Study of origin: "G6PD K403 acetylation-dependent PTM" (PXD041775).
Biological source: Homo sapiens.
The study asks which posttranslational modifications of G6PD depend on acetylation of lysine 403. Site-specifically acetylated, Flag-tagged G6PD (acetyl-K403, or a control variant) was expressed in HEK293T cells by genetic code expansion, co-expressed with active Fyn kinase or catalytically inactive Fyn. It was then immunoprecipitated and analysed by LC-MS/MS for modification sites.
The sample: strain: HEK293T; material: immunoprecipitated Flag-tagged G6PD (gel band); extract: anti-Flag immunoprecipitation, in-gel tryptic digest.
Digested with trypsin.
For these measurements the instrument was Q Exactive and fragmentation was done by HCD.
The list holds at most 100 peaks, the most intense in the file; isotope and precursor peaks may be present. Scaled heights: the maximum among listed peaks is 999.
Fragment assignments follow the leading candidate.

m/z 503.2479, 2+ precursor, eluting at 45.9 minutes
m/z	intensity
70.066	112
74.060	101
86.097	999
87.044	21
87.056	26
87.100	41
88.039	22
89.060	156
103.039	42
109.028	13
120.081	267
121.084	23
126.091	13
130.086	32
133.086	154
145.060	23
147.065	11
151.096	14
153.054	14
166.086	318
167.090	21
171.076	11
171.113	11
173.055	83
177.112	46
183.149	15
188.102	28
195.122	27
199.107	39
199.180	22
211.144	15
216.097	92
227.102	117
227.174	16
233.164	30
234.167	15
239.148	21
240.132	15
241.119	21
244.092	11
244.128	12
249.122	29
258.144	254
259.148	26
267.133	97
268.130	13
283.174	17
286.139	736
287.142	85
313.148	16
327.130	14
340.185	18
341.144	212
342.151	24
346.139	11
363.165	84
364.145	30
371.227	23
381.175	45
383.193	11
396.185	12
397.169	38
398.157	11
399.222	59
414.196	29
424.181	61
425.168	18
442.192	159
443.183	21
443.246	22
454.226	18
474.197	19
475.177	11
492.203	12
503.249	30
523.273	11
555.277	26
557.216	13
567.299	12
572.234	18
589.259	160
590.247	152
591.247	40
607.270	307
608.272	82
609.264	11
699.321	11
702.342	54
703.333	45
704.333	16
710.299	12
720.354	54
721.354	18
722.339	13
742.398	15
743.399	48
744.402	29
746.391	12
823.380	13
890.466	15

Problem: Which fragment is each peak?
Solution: 166.086 y1 +F, 267.133 y2 +T, 381.175 y3 +N, 607.270 y5 +PE, 720.354 y6 +L, 890.466 y8 +GL, 173.055 b2 +DG, 286.139 b3 +L, 399.222 b4 +L, 249.122 y2-H2O, 363.165 y3-H2O, 364.145 y3-NH3, 492.203 y4-H2O, 589.259 y5-H2O, 590.247 y5-NH3, 702.342 y6-H2O, 703.333 y6-NH3, 268.130 b3-H2O, 722.339 b7-NH3, 823.380 b8-NH3, 88.039 a1, 145.060 a2, 258.144 a3, 371.227 a4, 503.249 precursor++, 171.113 internal GL, 183.149 internal LP-CO, 188.102 internal NT-CO, 199.107 internal PE-CO, 199.180 internal LL-CO, 211.144 internal LP, 216.097 internal NT, 227.102 internal PE, 227.174 internal LL, 244.092 internal EN, 340.185 internal LPE, 341.144 internal PEN, 442.192 internal PENT, 454.226 internal LPEN, 70.066 Imm-P, 74.060 Imm-T, 86.097 Imm-L/I, 87.056 Imm-N, 120.081 Imm-F, 87.100 Imm-L/I isotope, 121.084 Imm-F isotope, 167.090 y1 isotope, 259.148 a3 isotope, 287.142 b3 isotope, 342.151 internal PEN isotope, 591.247 y5-NH3 isotope, 608.272 y5 isotope, 704.333 y6-NH3 isotope, 721.354 y6 isotope

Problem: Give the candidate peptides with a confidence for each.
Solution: DGLLPENTF, probability 0.99

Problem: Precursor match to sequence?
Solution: We calculate m/z 503.2480, so the error is -0.2 ppm.

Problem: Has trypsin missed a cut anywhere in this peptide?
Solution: Zero missed sites.

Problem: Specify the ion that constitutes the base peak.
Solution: The peak at m/z 86.097 is the ion Imm-L/I, which here means the immonium ion of leucine or isoleucine.